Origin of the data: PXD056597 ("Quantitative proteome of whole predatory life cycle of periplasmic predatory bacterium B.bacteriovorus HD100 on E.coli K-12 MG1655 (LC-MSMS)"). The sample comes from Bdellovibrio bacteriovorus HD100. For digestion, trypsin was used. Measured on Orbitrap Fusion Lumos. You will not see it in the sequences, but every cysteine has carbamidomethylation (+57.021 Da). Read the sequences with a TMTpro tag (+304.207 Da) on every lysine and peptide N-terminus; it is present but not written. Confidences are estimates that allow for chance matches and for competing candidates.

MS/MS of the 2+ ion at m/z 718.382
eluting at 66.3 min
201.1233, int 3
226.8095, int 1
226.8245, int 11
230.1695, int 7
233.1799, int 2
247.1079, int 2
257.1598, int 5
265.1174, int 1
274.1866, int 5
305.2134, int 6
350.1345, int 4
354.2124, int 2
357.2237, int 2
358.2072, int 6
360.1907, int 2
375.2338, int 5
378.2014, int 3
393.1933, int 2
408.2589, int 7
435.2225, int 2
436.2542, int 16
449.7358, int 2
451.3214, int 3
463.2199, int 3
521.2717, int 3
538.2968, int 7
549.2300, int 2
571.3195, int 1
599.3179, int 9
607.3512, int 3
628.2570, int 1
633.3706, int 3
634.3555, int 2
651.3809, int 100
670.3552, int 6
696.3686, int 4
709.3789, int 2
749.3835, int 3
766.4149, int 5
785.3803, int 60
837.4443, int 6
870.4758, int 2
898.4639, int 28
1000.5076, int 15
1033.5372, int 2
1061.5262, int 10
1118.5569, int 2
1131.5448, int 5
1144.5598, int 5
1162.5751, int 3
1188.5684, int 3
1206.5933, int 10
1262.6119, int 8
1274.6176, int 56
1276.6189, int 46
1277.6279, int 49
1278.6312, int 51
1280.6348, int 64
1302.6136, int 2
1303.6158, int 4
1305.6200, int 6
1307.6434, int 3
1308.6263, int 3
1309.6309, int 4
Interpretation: MYADIYTVR (very strong, 99%)
Theoretical neutral mass: 1434.7502 Da
Share of listed intensity explained: 48%
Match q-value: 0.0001
Species: Bdellovibrio bacteriovorus
Order not shown by the fragments: V8-R9
What each peak is: 274.1866 -> y2+ +VR; 375.2338 -> y3+ +T; 538.2968 -> y4+ +Y; 651.3809 -> y5+ +I; 766.4149 -> y6+ +D; 837.4443 -> y7+ +A; 1000.5076 -> y8+ +Y; 436.2542 -> b1+ +M; 599.3179 -> b2+ +Y; 670.3552 -> b3+ +A; 785.3803 -> b4+ +D; 898.4639 -> b5+ +I; 1061.5262 -> b6+ +Y; 1162.5751 -> b7+ +T; 257.1598 -> y2-NH3+; 357.2237 -> y3-H2O+; 358.2072 -> y3-NH3+; 521.2717 -> y4-NH3+; 633.3706 -> y5-H2O+; 634.3555 -> y5-NH3+; 749.3835 -> y6-NH3+; 1144.5598 -> b7-H2O+; 408.2589 -> a1+; 571.3195 -> a2+; 1033.5372 -> a6+; 709.3789 -> p-H2O++; 201.1233 -> TV internal; 247.1079 -> YT-H2O internal; 265.1174 -> YT internal; 350.1345 -> YAD internal; 360.1907 -> IYT-H2O internal; 378.2014 -> IYT internal; 463.2199 -> YADI internal; 305.2134 -> cleaved tag